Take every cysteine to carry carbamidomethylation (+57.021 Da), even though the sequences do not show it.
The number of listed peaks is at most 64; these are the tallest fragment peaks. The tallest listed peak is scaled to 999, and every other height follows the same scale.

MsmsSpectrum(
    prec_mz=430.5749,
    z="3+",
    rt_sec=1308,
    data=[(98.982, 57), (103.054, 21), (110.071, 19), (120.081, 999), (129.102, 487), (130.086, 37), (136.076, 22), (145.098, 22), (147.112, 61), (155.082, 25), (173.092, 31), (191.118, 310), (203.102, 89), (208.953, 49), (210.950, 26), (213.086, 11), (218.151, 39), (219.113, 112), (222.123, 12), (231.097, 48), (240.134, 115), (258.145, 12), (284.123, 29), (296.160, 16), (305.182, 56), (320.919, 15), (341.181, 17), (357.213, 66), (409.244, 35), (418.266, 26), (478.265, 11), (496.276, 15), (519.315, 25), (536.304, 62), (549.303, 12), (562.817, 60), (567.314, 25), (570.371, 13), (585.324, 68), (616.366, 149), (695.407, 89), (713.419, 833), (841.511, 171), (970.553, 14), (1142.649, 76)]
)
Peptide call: FATEKPPTISAK
Estimated confidence: 99%
Chemical formula: C59H96N14O18
Precursor mass error: +0.1 ppm
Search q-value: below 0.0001
Protein: NUP133 protein (SMACR_06181, A0A8S8ZYP3)
Location: 606-617
Taxon: Sordaria macrospora
Order not fixed by the main ion series: none
What each peak is:
120.081: imm(F)
129.102: y_1-H2O
130.086: y_1-NH3
145.098: int AT-CO
147.112: y_1
155.082: int AT-H2O
173.092: int AT
191.118: a_2
203.102: int TE-CO
213.086: int TE-H2O
218.151: y_2
219.113: b_2
231.097: int TE
240.134: int EK-H2O
258.145: int EK
296.160: int PPT
305.182: y_3
357.213: y_7++
409.244: int PPTI
418.266: y_4
496.276: int PPTIS
519.315: y_5
536.304: y_10++
562.817: y_11-H2O++
567.314: int PPTISA
616.366: y_6
695.407: y_7-H2O
713.419: y_7
841.511: y_8
970.553: y_9
1142.649: y_11

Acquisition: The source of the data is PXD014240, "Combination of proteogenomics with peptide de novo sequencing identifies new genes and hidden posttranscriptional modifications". The sample was prepared from Sordaria macrospora. Digestion of the proteins employed trypsin.